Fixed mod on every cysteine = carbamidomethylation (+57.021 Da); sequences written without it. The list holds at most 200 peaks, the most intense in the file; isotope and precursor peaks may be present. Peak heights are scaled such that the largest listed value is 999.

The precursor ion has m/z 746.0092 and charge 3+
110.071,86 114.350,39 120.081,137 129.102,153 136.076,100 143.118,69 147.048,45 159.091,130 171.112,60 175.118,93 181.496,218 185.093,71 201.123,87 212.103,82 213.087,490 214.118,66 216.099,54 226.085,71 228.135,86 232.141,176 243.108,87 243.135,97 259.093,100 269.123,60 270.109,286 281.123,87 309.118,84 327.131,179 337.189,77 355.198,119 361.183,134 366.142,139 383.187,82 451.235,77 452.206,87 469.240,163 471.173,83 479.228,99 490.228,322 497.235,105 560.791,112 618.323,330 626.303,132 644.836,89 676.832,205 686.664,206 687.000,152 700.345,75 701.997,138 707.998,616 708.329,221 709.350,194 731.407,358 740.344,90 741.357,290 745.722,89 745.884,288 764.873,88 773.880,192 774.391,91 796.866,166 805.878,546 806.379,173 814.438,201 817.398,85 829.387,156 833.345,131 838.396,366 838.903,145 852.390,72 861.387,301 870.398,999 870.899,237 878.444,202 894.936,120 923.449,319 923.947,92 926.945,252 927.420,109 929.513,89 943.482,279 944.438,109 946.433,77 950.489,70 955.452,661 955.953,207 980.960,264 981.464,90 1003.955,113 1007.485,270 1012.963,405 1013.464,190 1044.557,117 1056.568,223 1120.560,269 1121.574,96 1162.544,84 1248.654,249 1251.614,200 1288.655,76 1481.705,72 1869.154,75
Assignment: GGPDGLEEETMLEM[+15.9949]LKEEGR (99%)
PTMs: oxidation on M14
Formula: C91H150N24O37S2
Precursor error: +1.0 ppm
Backbone bonds with an ion: 18 of 19
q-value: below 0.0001
Organism: Toxoplasma gondii
Peak assignments:
ion	m/z
int(GL-CO)	143.118
int(GL)	171.112
y1	175.118
int(PD-CO)	185.093
b3	212.103
int(PD)	213.087
y2	232.141
int(LE)	243.135
int(EE)	259.093
int(GPD)	270.109
b4-H2O	309.118
b4	327.131
y3	361.183
b5-H2O	366.142
a6	469.240
b6-H2O	479.228
y4	490.228
b6	497.235
y9^2+	560.791
y5	618.323
y10^2+	626.303
y11-CH4SO^2+	644.836
y11^2+	676.832
y18^3+	707.998
y18^3+ isotope	708.329
y6	731.407
p-NH3^3+	740.344
y12^2+	741.357
y13-CH4SO^2+	773.880
y13-H2O^2+	796.866
y13^2+	805.878
y13^2+ isotope	806.379
y14-CH4SO^2+	838.396
y14-CH4SO^2+ isotope	838.903
y14-H2O^2+	861.387
y14^2+	870.398
y14^2+ isotope	870.899
y7	878.444
y15-CH4SO^2+	894.936
y16-CH4SO^2+	923.449
y16-CH4SO^2+ isotope	923.947
y15^2+	926.945
y8-CH4SO	943.482
y16^2+	955.452
y16^2+ isotope	955.953
y17-CH4SO^2+	980.960
y17-CH4SO^2+ isotope	981.464
y17-H2O^2+	1003.955
y8	1007.485
y17^2+	1012.963
y17^2+ isotope	1013.464
y9-CH4SO	1056.568
y9	1120.560
y10	1251.614
y11-CH4SO	1288.655
y12	1481.705

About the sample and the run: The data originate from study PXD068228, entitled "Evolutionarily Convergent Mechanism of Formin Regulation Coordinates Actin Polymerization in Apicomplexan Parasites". Taxon: Toxoplasma gondii ME49. Sample conditions: strain: ME49; extract: in-gel tryptic digest. The peptides result from digestion with trypsin. Instrument = Orbitrap Eclipse.